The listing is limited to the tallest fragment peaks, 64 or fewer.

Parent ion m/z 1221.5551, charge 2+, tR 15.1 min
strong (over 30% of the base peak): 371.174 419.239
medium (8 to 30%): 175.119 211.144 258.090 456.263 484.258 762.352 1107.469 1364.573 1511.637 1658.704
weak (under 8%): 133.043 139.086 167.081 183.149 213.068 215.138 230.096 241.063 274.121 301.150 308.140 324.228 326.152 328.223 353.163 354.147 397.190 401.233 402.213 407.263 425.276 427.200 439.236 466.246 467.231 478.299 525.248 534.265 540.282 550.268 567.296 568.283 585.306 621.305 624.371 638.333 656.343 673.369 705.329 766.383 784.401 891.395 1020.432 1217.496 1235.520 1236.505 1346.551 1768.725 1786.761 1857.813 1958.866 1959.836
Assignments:
y(1) +R: 175.119
y(3) +PF: 419.239
y(4) +D: 534.265
y(6) +GN: 705.329
y(7) +G: 762.352
y(8) +E: 891.395
y(9) +E: 1020.432
y(10) +S: 1107.469
y(11) +Q: 1235.520
y(12) +E: 1364.573
y(13) +F: 1511.637
y(14) +F: 1658.704
y(15) +Q: 1786.761
y(16) +A: 1857.813
b(2) +C(+57.02)P: 258.090
b(3) +L: 371.174
b(4) +L: 484.258
b(5) +T: 585.306
b(6) +A: 656.343
b(7) +Q: 784.401
y(3)-NH3: 402.213
y(12)-H2O: 1346.551
b(3)-H2O: 353.163
b(4)-H2O: 466.246
b(5)-H2O: 567.296
b(6)-H2O: 638.333
b(7)-H2O: 766.383
a(1): 133.043
a(2): 230.096
a(4): 456.263
int. PL-CO: 183.149
int. PL: 211.144
int. LT: 215.138
int. TAQ: 301.150
int. PLL: 324.228
int. LLT: 328.223
int. PLLT: 425.276
int. PLLTAQ: 624.371
Interpretation: C(+57.02)PLLTAQFFEQSEEGGNDPFR, 99%
Chemical formula: C107H156N28O36S | Calculated monoisotopic mass: 2441.0958 Da | Share of listed intensity explained: 86% | Bonds covered: 17 of 20 | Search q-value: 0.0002 | Stretches of unproven order: C1-P2, G16-N17, P19-F20

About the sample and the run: Conditions of this sample: material: cells. Proteins were digested with trypsin. Acquired on Orbitrap Fusion Lumos.